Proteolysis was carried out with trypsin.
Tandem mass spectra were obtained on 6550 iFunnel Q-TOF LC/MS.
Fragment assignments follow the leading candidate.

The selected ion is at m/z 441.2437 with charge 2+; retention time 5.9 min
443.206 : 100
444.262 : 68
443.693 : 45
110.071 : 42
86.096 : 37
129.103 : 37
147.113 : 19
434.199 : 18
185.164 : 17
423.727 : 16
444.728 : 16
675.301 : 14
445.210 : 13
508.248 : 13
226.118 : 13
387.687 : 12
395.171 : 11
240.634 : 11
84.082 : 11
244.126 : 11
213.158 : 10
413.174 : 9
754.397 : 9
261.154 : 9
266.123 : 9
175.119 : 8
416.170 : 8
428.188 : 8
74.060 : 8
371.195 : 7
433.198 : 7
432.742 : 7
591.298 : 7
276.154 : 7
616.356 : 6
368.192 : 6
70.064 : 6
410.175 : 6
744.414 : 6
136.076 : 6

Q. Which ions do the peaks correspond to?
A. immonium H 110.071, immonium L/I 86.096, y1-H2O 129.103, y1 147.113, b4 508.248, b3 395.171, immonium K-NH3 84.082, y2-NH3 244.126, y2 261.154, b2 266.123, y5 616.356, b6^2 368.192, y6 744.414

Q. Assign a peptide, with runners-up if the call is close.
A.
1. HQEILNK | firm, 99%

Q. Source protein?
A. ATP synthase subunit b (atpF, G4SWW5), residues 145 to 151.

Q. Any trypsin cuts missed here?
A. None present.